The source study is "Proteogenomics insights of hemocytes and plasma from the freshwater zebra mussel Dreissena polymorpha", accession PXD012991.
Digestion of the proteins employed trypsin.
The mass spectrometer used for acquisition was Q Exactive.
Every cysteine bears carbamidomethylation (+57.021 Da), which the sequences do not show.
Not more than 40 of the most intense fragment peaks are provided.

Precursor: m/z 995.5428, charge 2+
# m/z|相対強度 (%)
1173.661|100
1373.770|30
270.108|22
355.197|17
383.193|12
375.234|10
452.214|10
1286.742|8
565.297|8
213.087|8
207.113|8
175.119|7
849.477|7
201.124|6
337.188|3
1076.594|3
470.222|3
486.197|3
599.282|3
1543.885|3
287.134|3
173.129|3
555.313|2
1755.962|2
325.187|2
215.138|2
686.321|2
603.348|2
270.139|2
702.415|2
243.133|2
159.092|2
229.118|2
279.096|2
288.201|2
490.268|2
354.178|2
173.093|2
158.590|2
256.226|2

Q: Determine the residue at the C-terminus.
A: R, arginine.

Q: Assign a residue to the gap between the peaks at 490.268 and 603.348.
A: The separation is 113.080, consistent with leucine or isoleucine (L/I) at residue mass 113.084.

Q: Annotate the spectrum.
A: 173.129 int. IS-CO, 175.119 y(1), 201.124 int. IS, 207.113 a(2), 213.087 int. PD, 229.118 int. LD, 270.108 int. PDG, 325.187 int. IPN, 375.234 y(3), 383.193 int. PDGI, 470.222 int. PDGIS, 486.197 b(5)-H2O, 490.268 y(4), 599.282 b(6)-H2O, 603.348 y(5), 686.321 b(7)-H2O, 702.415 y(6), 849.477 y(7), 1076.594 y(9), 1173.661 y(10), 1286.742 y(11), 1373.770 y(12), 1543.885 y(14), 1755.962 y(16)

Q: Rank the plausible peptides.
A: SFPDGISIPNLFVLDLSR [good, 90%]

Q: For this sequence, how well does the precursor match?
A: The theoretical m/z is 995.5358, which gives an error of +7.0 ppm.

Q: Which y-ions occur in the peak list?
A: y1, y3, y4, y5, y6, y7, y9, y10, y11, y12, y14 and y16.

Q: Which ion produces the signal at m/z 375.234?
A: The peak at m/z 375.234 is assigned to y(3), which represents the last 3 residues (LSR), charge 1+.